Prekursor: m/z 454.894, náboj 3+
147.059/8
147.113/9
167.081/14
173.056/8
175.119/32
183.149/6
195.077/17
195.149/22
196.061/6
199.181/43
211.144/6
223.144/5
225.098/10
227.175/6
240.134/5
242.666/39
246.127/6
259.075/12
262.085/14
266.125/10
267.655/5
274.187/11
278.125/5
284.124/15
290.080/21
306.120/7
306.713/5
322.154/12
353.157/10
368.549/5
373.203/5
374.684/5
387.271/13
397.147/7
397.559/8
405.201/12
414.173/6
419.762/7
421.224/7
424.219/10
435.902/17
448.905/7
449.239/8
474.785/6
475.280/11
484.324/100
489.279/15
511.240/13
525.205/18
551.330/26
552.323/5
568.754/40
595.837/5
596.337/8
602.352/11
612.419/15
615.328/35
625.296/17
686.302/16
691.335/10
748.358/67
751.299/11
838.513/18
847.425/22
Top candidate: IIDC[Propionamide]VGSDGKER [fairly high, 90%]
Monoisotopic mass: 1361.6609 Da | Matched intensity: 29% | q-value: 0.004 | Protein match: Serine-protein kinase ATM (ATM, Q13315) | Location: 2701-2712 | Order not shown by the fragments: S7-D8, G9-E11
Peak labels:
mz,ion
748.36,y7+
199.18,a2+
568.75,y10++
175.12,y1+
847.43,y8+
625.30,y11++
489.28,y4+
511.24,y9++
424.22,y8++
691.34,y6+
227.18,b2+
374.68,y7++

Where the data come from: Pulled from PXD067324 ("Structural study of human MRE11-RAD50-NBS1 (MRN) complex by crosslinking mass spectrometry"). The sample was prepared from Homo sapiens. Recorded for this sample: material: purified recombinant MRN complex with ATM and DNA; strain: Expi293F (expression host); treatment: BS3 crosslinking with 80 bp dsDNA, ATP and ATM; extract: in-gel trypsin digest. The peptides result from digestion with trypsin. The data come from Orbitrap Exploris 480. Note that fragments of known charge are reported as if singly charged.